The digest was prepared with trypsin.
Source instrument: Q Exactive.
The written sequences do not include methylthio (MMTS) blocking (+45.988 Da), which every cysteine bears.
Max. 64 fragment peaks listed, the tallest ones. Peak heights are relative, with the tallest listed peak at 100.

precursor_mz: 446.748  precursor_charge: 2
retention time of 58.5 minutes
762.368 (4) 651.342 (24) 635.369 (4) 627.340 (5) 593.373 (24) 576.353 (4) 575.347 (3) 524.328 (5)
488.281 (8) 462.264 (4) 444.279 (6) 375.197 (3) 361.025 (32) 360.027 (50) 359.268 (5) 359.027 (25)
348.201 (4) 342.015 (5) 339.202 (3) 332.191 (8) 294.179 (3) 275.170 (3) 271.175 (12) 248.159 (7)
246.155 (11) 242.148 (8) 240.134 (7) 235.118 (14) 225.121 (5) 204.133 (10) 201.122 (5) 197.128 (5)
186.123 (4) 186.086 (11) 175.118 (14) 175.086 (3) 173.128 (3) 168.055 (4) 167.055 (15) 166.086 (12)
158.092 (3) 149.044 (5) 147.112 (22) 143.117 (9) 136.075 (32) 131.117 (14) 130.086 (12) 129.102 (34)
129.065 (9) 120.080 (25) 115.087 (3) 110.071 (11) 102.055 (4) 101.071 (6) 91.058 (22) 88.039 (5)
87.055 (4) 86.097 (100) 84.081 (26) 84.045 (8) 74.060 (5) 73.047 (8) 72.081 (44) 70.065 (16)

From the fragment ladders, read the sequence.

Precursor at m/z 446.748 and 2+, hence neutral mass 891.481 Da.

y series, reading in from the C-terminus, initial value water plus a proton (19.018):
y1 175.118: +156.100 = R
y2 246.155: +71.037 = A
y3 375.197: +129.042 = E
y4 488.281: +113.084 = L/I
y5 651.342: +163.061 = Y
Step from the last y ion to MH+: 241.15 = a mass that would fit L/I + Q

Reading, N- to C-terminus: (241.15 Da)YLEAR (unresolved stretches are given as masses). Each L may be isoleucine.

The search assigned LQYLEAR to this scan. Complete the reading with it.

241.15: LQ, 241.143 by calculation
Whole peptide: calculated 891.481 Da, measured 891.481.

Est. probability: 99%
What each peak is:
86.097,L/I immonium
136.075,Y immonium
651.342,y5
175.118,y1
246.155,y2
242.148,b2
488.281,y4
84.045,E-H2O immonium
101.071,Q immonium
225.121,b2-NH3
762.368,y6-NH3
102.055,E immonium
158.092,y1-NH3
375.197,y3